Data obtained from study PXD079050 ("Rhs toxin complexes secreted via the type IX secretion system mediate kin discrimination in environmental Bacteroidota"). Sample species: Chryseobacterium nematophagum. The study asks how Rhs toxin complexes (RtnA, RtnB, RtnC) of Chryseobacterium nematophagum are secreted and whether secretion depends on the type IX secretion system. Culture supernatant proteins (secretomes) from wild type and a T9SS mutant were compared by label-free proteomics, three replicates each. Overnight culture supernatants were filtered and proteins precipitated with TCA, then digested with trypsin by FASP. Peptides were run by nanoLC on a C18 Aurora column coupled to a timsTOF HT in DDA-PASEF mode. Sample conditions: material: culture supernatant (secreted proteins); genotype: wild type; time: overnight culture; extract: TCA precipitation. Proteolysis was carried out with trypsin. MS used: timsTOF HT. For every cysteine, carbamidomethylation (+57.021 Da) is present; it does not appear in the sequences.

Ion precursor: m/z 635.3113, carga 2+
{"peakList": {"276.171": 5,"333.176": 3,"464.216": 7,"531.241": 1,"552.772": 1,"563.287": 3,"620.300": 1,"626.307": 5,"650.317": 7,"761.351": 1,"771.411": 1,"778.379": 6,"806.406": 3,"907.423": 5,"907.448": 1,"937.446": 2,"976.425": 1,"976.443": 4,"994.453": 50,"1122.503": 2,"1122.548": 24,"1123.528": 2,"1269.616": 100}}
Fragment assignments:
ion	m/z
precursor	1269.616
b(9)	994.453
y(10)	1122.548
y(4)	464.216
y(6)	650.317
y(7)	778.379
y(8)	907.423
b(2)	276.171
precursor-H2O²⁺	626.307
b(9)-H2O	976.443
y(5)	563.287
b(7)	806.406
y(3)	333.176
b(8)	937.446
b(10)	1123.528
y(7)-NH3	761.351
b(5)	620.300
y(10)-H2O²⁺	552.772
Leading candidate: FKSEQSVMGQ[Deamidated]K
ID confidence: 98%
PTMs: deamidation on Q10; Calculated mass: 1268.6071 Da; Mass error: +0.8 ppm; Cleavages seen: 10 of 10; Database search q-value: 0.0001; Precursor neutral mass: 1268.608 Da; Residues the ladder does not order: none